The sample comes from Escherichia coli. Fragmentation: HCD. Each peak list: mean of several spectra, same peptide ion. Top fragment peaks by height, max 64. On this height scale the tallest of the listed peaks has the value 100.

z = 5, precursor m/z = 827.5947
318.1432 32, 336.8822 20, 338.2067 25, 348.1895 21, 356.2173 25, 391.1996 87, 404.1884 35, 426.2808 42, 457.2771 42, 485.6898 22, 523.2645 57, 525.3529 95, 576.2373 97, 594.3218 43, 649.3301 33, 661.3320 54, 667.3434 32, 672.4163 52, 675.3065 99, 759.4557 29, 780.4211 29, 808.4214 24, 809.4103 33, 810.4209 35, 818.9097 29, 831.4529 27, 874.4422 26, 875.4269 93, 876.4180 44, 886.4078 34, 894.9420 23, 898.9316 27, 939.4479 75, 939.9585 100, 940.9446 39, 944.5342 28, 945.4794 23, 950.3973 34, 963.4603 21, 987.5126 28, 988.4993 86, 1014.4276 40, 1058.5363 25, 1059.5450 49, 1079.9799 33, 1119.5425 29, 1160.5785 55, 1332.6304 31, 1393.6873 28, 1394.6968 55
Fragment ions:
426.2808 b4
523.2645 y4
525.3529 b5
672.4163 b6
759.4557 b7
886.4078 y7
950.3973 y15-17(2+)
1014.4276 y16-17(2+)
Sequence: RAVVVFSGGQDSTTC(cam)LVQALQQYDEVHC(cam)VTFDYGQR (toss-up)